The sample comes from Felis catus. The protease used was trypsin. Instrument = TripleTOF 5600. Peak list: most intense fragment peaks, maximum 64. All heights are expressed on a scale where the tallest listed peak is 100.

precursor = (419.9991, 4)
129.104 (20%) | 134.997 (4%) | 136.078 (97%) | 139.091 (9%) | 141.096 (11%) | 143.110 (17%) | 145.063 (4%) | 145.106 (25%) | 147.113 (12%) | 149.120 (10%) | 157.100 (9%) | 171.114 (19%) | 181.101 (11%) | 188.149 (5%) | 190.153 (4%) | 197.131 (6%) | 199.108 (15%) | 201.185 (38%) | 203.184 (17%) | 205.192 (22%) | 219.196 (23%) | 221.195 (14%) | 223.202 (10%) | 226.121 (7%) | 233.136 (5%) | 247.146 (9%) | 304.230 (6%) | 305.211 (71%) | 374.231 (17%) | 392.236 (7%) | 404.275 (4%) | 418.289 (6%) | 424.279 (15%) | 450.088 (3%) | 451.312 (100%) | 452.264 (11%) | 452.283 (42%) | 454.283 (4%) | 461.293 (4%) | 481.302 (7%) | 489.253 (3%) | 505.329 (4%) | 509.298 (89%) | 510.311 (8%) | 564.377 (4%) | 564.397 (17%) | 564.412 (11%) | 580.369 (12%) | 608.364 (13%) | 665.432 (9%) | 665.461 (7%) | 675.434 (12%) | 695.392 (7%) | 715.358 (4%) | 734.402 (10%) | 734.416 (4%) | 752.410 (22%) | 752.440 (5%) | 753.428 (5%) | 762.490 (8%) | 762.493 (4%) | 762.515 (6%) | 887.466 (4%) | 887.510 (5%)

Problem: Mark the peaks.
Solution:
451.312 y1
564.397 y2
665.432 y3
762.493 y4
452.283 b1
509.298 b2
608.364 b3
695.392 b4
752.410 b5
454.283 y5-H2O^2
734.416 b5-H2O
424.279 a1
481.302 a2
580.369 a3
136.078 imm. Y
305.211 whole tag

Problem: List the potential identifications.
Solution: (itraq8)-FGVSGYPTIK(itraq8) 99%

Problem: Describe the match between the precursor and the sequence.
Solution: -5.1 ppm, based on a calculated m/z of 420.0012.

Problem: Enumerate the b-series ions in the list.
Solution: b1, b2, b3, b4 and b5.

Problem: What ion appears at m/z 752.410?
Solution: The annotation at m/z 752.410 is b5, which stands for the first 5 residues (FGVSG), charge 1+.